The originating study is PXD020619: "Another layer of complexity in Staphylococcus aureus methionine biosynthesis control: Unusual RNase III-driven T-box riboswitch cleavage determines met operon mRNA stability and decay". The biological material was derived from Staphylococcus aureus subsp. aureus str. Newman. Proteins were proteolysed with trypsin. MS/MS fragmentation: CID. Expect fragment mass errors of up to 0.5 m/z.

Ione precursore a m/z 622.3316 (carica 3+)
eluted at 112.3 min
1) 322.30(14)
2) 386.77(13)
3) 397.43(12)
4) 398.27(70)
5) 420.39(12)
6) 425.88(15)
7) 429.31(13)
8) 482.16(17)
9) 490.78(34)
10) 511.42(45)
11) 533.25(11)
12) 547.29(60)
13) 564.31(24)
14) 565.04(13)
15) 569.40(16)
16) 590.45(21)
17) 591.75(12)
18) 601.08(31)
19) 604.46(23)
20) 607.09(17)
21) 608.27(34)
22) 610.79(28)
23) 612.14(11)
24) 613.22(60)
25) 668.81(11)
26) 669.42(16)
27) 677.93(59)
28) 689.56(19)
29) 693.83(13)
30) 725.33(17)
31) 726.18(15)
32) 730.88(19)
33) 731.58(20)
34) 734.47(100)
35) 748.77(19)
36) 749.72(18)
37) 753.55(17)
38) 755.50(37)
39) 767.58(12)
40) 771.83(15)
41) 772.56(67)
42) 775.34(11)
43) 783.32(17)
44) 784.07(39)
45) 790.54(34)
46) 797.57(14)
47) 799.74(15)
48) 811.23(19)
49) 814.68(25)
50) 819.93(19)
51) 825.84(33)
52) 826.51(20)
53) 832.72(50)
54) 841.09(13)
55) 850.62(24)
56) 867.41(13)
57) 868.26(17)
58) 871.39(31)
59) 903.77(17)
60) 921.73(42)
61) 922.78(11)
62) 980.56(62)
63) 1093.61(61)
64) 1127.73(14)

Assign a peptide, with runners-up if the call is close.
ILEAHDTEALFNLVNR(+10)
Estimated probability: 0.99

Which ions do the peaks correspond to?
- y6^2+, 386.77
- y3, 398.27
- b9^2+, 490.78
- y4, 511.42
- b10^2+ or y14^3+, 547.29
- b5, 564.31
- b12^2+, 677.93
- b13^2+, 734.47
- y13^2+, 755.50
- y6, 772.56
- b14^2+, 784.07
- y14^2+, 819.93
- b15^2+, 841.09
- b9, 980.56
- b10, 1093.61

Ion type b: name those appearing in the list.
b5, b9, b10, b12, b13, b14 and b15.